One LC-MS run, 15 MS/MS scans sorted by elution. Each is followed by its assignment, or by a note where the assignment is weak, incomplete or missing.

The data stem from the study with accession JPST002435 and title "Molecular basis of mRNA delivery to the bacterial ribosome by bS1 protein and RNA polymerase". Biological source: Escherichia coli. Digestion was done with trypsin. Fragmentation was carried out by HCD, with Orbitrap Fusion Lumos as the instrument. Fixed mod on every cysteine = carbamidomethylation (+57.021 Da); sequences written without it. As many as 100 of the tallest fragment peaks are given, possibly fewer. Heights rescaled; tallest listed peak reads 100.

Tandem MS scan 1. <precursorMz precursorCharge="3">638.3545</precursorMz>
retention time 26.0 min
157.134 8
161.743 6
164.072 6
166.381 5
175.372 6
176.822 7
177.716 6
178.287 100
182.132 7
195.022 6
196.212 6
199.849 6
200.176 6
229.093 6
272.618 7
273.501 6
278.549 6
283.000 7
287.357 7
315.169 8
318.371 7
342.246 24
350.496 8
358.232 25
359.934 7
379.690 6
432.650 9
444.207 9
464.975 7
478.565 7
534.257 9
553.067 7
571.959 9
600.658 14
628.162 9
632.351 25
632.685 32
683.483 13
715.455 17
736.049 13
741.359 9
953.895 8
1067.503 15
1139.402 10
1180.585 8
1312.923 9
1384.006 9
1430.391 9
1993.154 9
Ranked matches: no confident match

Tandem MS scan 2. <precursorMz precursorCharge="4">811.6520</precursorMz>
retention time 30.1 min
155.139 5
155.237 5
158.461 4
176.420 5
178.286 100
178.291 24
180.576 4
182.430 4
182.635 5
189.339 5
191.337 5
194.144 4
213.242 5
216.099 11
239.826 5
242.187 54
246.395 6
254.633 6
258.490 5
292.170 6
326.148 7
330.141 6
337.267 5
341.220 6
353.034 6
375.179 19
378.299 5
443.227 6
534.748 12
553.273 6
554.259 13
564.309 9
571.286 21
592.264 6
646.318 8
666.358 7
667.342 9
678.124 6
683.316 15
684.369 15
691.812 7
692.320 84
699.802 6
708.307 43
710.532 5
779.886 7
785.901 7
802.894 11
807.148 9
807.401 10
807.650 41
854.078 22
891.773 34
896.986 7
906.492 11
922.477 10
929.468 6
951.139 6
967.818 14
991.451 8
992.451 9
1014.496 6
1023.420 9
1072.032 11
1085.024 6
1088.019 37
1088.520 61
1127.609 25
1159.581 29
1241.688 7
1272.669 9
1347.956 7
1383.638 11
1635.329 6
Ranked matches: no confident match

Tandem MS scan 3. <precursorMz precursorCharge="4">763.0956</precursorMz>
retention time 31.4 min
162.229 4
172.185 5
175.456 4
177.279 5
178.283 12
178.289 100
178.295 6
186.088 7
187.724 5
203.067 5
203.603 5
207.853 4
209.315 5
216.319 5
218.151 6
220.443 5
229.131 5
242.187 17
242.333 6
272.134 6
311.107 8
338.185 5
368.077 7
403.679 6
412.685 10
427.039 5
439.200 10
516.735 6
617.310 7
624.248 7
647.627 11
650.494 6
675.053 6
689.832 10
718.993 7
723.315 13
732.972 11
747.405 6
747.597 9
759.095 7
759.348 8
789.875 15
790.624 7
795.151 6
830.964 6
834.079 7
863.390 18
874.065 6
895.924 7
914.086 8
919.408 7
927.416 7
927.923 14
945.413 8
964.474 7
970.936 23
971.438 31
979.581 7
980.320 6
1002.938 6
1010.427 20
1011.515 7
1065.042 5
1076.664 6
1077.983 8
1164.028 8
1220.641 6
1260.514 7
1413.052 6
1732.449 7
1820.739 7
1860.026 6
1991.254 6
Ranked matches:
#1 YM(ox)QGQVTADVSQM(ox)AEDQHLLAAHCDAK, probability 90%
Mods: oxidation on M2 and oxidation on M13 | Protein match: tRNA-modifying protein YgfZ (ygfZ, P0ADE8)
Peak annotations:
y2: 218.151
b2: 311.107
b5: 624.248
y17^3+: 647.627
y12^2+: 689.832
y19^3+: 718.993
b6: 723.315
y14^2+: 789.875
y15^2+: 863.390
y16^2+: 927.416
y16^2+ iso1: 927.923
y17^2+: 970.936
y17^2+ iso1: 971.438
b9: 1010.427
y19^2+: 1077.983
y21^2+: 1164.028

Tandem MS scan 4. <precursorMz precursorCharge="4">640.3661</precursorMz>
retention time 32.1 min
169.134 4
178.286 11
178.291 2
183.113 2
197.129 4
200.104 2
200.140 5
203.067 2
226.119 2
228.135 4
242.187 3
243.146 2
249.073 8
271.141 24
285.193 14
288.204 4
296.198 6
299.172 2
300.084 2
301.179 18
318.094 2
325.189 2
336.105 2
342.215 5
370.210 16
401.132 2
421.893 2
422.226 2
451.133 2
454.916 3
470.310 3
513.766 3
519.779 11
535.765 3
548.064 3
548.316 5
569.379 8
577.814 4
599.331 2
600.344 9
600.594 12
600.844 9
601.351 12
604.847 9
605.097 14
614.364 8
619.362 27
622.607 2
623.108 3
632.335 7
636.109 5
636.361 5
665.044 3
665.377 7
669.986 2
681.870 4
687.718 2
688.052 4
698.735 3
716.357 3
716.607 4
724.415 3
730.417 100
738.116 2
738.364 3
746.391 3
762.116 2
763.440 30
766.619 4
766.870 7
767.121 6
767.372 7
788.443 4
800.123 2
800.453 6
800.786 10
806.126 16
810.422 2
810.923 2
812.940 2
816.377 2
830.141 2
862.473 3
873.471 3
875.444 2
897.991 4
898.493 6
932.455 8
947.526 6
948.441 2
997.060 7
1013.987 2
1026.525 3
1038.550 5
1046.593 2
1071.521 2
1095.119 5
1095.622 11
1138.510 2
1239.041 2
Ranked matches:
#1 AAQVPVVVAVNKIDKPEADPDRVK, probability 99%
Mods: none | Protein match: Translation initiation factor IF-2 (infB, P0A706)
Peak annotations:
a3: 243.146
b3: 271.141
int(VPV): 296.198
y5-17^2+: 299.172
int(QVP): 325.189
a4: 342.215
b4: 370.210
y9^2+: 513.766
b6-18: 548.316
y10^2+: 577.814
y22^4+: 604.847
y22^4+ iso1: 605.097
y5: 614.364
y23^4+: 622.607
precursor-17^4+: 636.109
precursor-17^4+ iso1: 636.361
y18^3+: 665.044
y18^3+ iso1: 665.377
y20^3+: 730.417
y21^3+: 763.440
y22^3+: 806.126
y14^2+: 812.940
y15^2+: 862.473
y16^2+: 897.991
y16^2+ iso1: 898.493
y17^2+: 947.526
y18^2+: 997.060
y9: 1026.525
y19^2+: 1046.593
y20^2+: 1095.119
y20^2+ iso1: 1095.622

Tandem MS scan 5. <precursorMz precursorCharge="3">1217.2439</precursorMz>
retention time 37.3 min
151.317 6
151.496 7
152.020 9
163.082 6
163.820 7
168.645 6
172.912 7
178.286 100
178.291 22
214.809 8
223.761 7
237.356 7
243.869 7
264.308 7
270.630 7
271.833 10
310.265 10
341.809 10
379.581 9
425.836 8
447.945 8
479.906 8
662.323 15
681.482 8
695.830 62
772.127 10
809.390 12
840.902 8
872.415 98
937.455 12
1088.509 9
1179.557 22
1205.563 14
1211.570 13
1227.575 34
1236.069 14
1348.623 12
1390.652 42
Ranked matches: unassigned

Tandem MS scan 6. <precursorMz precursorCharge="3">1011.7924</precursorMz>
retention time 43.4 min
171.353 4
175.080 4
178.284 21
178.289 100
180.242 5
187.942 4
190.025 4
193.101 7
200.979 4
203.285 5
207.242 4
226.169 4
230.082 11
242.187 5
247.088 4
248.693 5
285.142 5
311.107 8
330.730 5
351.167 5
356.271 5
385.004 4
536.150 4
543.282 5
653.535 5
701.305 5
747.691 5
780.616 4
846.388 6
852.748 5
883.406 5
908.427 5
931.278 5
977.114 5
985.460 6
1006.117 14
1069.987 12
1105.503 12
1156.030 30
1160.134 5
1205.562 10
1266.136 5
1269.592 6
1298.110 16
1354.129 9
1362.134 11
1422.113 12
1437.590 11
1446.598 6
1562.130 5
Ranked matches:
#1 YM(ox)QGQVTADVSQMAEDQHLLAAHCDAK, probability 90%
Mods: oxidation on M2 | Protein match: tRNA-modifying protein YgfZ (ygfZ, P0ADE8)
Peak annotations:
b2: 311.107
y6: 701.305
y15-18^2+: 846.388
y25^3+: 908.427
precursor-17^3+: 1006.117
y19^2+: 1069.987
y20^2+: 1105.503
y21^2+: 1156.030
y22^2+: 1205.562
y23^2+: 1269.592
y24^2+: 1298.110
y25^2+: 1362.134

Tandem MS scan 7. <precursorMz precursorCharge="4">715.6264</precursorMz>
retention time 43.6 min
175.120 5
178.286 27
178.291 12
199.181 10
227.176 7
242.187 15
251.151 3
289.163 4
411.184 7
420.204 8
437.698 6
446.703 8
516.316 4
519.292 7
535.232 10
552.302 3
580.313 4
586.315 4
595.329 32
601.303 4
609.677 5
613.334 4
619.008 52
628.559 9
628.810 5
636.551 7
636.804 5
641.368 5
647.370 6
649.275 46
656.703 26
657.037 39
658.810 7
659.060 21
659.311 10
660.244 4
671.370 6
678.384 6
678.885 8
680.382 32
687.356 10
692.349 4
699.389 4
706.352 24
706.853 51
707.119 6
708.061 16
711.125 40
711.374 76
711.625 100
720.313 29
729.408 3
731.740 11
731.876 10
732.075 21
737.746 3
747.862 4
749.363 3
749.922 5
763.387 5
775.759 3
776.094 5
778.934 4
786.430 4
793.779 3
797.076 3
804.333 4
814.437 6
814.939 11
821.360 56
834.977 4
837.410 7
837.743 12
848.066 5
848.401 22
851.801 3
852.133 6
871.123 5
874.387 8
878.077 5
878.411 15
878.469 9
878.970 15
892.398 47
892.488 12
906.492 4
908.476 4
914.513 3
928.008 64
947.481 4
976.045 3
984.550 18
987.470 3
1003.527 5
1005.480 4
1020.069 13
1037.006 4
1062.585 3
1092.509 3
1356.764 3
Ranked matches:
#1 KNVKPVHQMLHSVGLDALATANDMNR, probability 99%
Mods: none | Protein match: Sulfite reductase [NADPH] hemoprotein beta-component (cysI, Q8X7U2)
Peak annotations:
y1: 175.120
int(LH): 251.151
y2: 289.163
y7^2+: 411.184
y3: 420.204
y8-18^2+: 437.698
y8^2+: 446.703
b14^3+: 519.292
y4: 535.232
b16^3+: 595.329
b17^3+: 619.008
y5: 649.275
b18^3+: 656.703
b18^3+ iso1: 657.037
b19^3+: 680.382
precursor-18^4+: 711.125
precursor-17^4+: 711.374
precursor-17^4+ iso1: 711.625
y6: 720.313
b21^3+: 737.746
b13^2+: 749.922
b22^3+: 775.759
b22^3+ iso1: 776.094
y7-17: 804.333
y7: 821.360
b15^2+: 834.977
y8-18: 874.387
y8: 892.398
b16^2+: 892.488
b17^2+: 928.008
b18-17^2+: 976.045
b18^2+: 984.550
y9-18: 987.470
y9: 1005.480
b19^2+: 1020.069
b9: 1062.585

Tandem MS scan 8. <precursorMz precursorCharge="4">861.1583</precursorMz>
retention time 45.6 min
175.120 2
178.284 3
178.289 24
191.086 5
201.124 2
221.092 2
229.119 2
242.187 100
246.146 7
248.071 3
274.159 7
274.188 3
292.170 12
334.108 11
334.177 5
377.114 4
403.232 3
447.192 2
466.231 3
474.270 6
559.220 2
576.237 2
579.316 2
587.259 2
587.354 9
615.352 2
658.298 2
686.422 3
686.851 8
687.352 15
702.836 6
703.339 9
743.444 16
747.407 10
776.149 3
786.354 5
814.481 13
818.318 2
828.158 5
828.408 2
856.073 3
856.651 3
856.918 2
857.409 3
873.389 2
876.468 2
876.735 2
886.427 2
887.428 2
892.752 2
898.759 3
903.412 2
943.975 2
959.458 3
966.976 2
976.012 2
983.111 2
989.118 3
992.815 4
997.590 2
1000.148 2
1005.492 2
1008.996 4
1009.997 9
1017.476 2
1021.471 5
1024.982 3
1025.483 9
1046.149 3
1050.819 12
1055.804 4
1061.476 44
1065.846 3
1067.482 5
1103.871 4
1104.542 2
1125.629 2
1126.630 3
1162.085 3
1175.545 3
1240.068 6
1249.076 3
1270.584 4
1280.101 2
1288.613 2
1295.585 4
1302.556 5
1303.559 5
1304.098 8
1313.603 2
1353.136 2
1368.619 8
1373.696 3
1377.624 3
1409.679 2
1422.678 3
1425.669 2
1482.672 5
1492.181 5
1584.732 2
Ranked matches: unassigned

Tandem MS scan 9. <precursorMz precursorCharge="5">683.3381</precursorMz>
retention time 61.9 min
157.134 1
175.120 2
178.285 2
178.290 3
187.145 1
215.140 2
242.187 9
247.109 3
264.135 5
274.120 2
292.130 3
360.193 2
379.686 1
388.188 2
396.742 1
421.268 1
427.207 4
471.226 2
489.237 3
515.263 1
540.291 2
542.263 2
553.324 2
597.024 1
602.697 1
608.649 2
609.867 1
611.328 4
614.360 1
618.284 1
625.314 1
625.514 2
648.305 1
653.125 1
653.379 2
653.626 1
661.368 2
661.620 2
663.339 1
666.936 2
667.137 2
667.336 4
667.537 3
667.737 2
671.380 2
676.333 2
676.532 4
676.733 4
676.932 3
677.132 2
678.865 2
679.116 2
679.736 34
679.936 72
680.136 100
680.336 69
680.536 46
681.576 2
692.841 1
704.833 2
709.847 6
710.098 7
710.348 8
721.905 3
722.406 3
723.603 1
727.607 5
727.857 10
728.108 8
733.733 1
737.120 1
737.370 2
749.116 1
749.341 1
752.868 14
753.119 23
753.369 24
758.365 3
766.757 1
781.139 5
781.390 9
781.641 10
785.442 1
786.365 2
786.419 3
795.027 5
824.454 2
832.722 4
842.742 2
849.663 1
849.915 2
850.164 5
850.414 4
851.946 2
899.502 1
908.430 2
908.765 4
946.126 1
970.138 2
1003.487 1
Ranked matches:
#1 QYITALNIIHYMHDKYSYEASLM(ox)ALHDR, probability 99%
Mods: oxidation on M23 | Protein match: Formate acetyltransferase 1 (pflB, P09373)
Peak annotations:
y1: 175.120
a2: 264.135
b2-18: 274.120
b2: 292.130
y6^2+: 379.686
b3-17: 388.188
y3: 427.207
y8-17^2+: 471.226
b4-17: 489.237
y9^2+: 515.263
y4: 540.291
int(KYSY): 542.263
y5: 611.328
precursor-18^5+: 679.736
precursor-17^5+: 679.936
precursor-17^5+ iso1: 680.136
precursor-17^5+ iso2: 680.336
precursor-17^5+ iso3: 680.536
y12^2+: 704.833
y18^3+: 749.341
y6: 758.365
y13^2+: 786.365
b7-18: 786.419
y19^3+: 795.027
y20^3+: 832.722
y14^2+: 850.414
b8-18: 899.502
y22^3+: 908.430
y22^3+ iso1: 908.765
y23^3+: 946.126
y25^3+: 1003.487

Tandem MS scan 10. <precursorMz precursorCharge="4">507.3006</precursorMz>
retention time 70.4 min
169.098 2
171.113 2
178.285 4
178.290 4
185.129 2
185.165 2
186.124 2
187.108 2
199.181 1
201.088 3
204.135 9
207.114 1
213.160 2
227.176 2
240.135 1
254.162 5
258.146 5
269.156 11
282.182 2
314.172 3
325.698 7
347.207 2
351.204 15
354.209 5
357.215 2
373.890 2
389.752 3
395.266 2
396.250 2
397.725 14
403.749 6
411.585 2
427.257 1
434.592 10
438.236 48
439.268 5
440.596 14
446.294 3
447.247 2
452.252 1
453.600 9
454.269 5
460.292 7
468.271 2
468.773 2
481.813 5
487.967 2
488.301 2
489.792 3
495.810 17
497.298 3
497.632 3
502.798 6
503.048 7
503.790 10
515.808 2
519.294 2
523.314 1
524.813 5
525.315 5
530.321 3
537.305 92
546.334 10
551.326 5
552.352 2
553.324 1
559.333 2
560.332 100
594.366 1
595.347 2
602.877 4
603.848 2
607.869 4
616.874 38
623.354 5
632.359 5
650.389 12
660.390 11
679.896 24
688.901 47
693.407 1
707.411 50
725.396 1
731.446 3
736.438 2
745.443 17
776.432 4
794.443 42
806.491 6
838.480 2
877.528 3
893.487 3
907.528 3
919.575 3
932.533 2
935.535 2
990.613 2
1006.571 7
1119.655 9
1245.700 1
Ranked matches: none found

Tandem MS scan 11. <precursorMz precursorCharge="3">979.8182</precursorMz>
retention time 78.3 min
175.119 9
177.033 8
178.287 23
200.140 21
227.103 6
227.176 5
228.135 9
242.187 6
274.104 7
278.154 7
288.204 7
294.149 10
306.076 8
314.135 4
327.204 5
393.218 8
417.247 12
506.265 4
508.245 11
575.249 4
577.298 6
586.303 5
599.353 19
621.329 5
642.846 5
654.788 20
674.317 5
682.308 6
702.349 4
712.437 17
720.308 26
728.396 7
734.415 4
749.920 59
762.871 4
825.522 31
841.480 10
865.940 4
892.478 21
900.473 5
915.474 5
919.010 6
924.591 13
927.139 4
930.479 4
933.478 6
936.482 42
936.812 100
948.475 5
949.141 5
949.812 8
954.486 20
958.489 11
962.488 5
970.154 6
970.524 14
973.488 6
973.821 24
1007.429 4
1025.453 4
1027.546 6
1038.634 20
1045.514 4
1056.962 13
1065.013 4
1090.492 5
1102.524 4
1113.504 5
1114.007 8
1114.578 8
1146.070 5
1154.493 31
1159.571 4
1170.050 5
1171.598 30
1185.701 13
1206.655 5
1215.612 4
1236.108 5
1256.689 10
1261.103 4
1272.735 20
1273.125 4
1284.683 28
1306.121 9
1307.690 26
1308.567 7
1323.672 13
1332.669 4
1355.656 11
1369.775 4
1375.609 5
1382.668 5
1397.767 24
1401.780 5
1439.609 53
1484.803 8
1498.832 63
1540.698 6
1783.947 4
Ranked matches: unknown

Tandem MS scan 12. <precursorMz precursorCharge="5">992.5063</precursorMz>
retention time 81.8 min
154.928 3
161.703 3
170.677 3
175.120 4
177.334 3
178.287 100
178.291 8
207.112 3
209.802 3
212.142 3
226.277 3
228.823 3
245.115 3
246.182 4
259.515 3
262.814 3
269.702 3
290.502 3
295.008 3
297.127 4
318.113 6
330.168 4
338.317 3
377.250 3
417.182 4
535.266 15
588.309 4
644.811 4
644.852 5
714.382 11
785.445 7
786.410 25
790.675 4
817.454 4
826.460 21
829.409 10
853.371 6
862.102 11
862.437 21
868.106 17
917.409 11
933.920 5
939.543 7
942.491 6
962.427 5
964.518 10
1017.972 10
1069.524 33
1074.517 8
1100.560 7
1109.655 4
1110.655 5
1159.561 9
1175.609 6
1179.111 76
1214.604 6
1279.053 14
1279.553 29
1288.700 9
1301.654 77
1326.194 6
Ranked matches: unassigned

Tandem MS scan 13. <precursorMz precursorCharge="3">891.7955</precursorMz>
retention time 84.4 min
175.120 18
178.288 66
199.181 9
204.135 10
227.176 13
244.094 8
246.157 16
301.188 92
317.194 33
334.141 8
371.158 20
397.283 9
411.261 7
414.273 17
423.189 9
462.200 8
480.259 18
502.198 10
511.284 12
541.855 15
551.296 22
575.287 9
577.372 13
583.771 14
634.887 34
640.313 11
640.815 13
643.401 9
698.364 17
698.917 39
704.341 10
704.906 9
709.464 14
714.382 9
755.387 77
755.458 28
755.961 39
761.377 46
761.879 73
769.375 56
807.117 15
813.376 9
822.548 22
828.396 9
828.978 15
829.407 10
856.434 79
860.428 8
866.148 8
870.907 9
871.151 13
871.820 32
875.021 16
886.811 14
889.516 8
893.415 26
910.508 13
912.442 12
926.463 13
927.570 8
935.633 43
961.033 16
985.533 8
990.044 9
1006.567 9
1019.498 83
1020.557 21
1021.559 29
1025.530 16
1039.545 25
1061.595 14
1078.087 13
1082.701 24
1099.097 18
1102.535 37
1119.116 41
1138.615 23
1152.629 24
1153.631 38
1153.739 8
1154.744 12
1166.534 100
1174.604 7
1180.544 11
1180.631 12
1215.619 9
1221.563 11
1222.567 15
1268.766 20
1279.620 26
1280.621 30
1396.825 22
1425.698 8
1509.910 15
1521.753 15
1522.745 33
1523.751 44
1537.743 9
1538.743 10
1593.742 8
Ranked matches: unknown
Seems to contain ions of: ILGLKPTVIFADQIM(ox)YTGFAYAAR/3 at m/z 892.48, with y1 175.120, b2 227.176, y2 246.157, y3 317.194, b4 397.283, y4 480.259, y5 551.296, y6 698.364, y7 755.387, b8 822.548, y8 856.434, b9 935.633, y9 1019.498, b10 1082.701, b11 1153.739, y10 1166.534, b12 1268.766, y11 1279.620, b13 1396.825, b14 1509.910, y14 1593.742

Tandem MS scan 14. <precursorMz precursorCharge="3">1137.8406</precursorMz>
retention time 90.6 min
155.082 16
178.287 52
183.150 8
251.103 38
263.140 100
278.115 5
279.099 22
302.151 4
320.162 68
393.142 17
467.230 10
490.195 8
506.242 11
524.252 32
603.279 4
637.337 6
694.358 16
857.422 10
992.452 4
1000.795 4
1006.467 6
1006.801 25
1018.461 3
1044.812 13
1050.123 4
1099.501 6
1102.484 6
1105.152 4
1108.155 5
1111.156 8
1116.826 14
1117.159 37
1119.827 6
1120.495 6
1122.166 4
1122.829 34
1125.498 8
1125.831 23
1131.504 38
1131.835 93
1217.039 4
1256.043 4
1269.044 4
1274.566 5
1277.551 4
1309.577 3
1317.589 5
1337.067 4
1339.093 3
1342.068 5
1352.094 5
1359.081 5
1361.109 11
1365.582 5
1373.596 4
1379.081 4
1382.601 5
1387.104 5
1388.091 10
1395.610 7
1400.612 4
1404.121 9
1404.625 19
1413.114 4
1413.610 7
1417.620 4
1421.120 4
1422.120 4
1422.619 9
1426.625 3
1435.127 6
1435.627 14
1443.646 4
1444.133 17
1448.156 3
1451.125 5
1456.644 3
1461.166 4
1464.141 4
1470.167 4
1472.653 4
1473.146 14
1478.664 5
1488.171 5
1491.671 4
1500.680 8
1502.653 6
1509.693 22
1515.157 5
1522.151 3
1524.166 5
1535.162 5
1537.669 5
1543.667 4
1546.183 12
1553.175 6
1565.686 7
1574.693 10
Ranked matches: unassigned

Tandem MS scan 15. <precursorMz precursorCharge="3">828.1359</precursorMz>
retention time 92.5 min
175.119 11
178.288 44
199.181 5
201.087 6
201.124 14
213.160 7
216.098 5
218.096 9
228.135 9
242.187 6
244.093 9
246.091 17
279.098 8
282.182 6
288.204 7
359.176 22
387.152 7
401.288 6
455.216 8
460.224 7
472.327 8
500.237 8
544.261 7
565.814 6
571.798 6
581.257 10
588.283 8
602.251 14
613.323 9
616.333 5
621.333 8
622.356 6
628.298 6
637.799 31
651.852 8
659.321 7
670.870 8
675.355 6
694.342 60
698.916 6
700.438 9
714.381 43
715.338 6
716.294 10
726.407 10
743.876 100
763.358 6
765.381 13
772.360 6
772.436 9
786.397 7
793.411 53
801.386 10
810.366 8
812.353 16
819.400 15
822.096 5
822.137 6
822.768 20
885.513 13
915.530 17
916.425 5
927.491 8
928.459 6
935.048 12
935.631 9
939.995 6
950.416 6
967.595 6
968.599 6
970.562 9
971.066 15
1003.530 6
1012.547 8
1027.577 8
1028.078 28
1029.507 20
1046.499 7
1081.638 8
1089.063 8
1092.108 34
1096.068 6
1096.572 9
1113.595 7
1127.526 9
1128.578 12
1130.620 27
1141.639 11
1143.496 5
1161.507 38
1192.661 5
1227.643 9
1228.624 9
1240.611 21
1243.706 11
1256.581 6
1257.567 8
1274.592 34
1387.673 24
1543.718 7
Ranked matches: unidentified